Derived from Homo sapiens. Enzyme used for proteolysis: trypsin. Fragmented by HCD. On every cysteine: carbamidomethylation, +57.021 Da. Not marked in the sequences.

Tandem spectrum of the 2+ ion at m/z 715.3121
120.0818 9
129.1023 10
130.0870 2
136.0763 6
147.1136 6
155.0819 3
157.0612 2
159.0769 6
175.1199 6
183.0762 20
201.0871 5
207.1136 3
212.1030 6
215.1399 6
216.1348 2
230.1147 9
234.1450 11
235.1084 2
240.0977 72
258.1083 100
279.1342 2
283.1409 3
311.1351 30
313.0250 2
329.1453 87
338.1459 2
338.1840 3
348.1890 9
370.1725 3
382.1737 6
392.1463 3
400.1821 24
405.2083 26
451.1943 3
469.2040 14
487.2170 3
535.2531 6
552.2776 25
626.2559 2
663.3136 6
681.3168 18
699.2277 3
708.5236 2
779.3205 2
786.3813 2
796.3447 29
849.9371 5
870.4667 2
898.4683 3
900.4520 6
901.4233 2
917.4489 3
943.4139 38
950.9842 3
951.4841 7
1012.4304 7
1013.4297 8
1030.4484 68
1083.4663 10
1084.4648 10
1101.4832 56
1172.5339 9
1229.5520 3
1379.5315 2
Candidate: (ac)-GTGAASFDEFGNSK
Conf.: 99%
Competing matches: none close
Calculated monoisotopic mass: 1428.6157 Da | Error: -4.3 ppm | Share of listed intensity explained: 89% | Bond coverage: 12 of 13 | Organism: Homo sapiens | Precursor neutral mass: 1428.610 Da
Fragment annotation: 258.1083 = b(3); 329.1453 = b(4); 240.0977 = b(3)-H2O; 1030.4484 = y(9); 1101.4832 = y(10); 943.4139 = y(8); 311.1351 = b(4)-H2O; 796.3447 = y(7); 405.2083 = y(4); 552.2776 = y(5); 400.1821 = b(5); 183.0762 = b(2)-H2O; 681.3168 = y(6); 469.2040 = b(6)-H2O; 234.1450 = y(2); 129.1023 = y(1)-H2O; 1084.4648 = y(10)-NH3; 1083.4663 = y(10)-H2O; 230.1147 = a(3); 348.1890 = y(3); 120.0818 = imm F; 1172.5339 = y(11); 1013.4297 = y(9)-NH3; 1012.4304 = y(9)-H2O; 663.3136 = y(6)-H2O; 147.1136 = y(1); 382.1737 = b(5)-H2O; 159.0769 = internal-TG; 535.2531 = y(5)-NH3; 201.0871 = b(2); 1229.5520 = y(12); 487.2170 = b(6); 392.1463 = internal-FDE; 207.1136 = internal-SF-CO; 130.0870 = y(1)-NH3; 779.3205 = y(7)-NH3; 216.1348 = y(2)-H2O; 235.1084 = internal-SF